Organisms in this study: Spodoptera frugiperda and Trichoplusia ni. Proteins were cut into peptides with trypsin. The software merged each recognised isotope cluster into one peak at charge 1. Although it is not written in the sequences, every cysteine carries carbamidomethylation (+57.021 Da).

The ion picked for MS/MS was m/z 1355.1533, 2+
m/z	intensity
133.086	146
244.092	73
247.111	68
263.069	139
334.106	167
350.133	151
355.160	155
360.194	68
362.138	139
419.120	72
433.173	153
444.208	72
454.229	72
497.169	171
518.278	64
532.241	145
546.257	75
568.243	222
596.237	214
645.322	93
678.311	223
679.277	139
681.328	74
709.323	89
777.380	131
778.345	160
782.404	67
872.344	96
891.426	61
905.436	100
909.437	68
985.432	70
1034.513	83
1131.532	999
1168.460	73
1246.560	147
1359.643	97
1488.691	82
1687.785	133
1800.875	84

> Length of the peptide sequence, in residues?
It has 23 residues.

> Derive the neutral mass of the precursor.
It is 2708.292 Da, since (m/z − 1.00728) × 2 gives that value.

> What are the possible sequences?
YADM[+15.9949]VISLLAQELDPEQVCEELK [99%]

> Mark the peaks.
y4	518.278
y5	678.311
y6	777.380
y7	905.436
y9	1131.532
y10	1246.560
y11	1359.643
y12	1488.691
y14	1687.785
y15	1800.875
b3	350.133
b4	497.169
b5	596.237
b6	709.323
b8	909.437
b4-CH4SO	433.173
b5-CH4SO	532.241
b6-CH4SO	645.322
b7-H2O	778.345
b8-H2O	891.426
a5	568.243
a6	681.328
internal M[+15.9949]V	247.111
internal DM[+15.9949]	263.069
internal ADM[+15.9949]	334.106
internal PEQ	355.160
internal M[+15.9949]VI	360.194
internal DM[+15.9949]V	362.138
internal CEE	419.120
internal PEQV	454.229

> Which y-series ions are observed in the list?
y4, y5, y6, y7, y9, y10, y11, y12, y14 and y15.

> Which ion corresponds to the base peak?
What appears at m/z 1131.532 is y9, namely the last 9 residues (PEQVCEELK), charge 1+.

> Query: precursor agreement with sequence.
The m/z should be 1355.1535 in theory, so the error is -0.2 ppm.